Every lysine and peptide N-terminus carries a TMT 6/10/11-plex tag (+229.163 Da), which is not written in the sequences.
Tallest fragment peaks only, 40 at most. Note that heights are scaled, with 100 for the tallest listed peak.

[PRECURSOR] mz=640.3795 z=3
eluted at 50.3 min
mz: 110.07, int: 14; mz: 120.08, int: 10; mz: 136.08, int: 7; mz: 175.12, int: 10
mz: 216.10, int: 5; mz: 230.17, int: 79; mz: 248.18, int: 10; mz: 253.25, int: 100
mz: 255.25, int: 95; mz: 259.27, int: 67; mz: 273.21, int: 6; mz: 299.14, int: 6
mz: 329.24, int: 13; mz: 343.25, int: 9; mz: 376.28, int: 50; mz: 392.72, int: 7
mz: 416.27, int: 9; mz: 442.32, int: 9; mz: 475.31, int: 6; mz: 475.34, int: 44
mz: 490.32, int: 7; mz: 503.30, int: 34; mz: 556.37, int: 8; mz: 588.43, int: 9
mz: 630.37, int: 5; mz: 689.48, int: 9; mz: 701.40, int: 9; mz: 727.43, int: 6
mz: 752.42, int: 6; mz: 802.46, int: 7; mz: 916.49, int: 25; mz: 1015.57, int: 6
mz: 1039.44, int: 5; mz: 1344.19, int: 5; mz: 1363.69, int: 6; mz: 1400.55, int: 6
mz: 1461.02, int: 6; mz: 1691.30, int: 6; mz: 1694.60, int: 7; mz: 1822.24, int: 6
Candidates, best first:
1. VSSPTTNVSQTLVK: very high
Calculated monoisotopic mass: 1918.1141 Da | Mass error: +1.3 ppm | Cleavages seen: 11 of 13 | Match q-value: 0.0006 | Order taken from the database: P4-T5, S9-Q10
Marked peaks: 230.17 -> tag ion | 376.28 -> y(1) | 475.34 -> y(2) | 503.30 -> b(3) | 916.49 -> b(7) | 329.24 -> b(1) | 588.43 -> y(3) | 701.40 -> b(5) | 416.27 -> b(2) | 689.48 -> y(4) | 802.46 -> b(6) | 1015.57 -> b(8) | 475.31 -> a(3)

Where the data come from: Source organism: Lathyrus oleraceus subsp. oleraceus. Conditions of this sample: material: seed protein isolate. Protein digestion was performed with trypsin. Acquisition instrument: Q Exactive.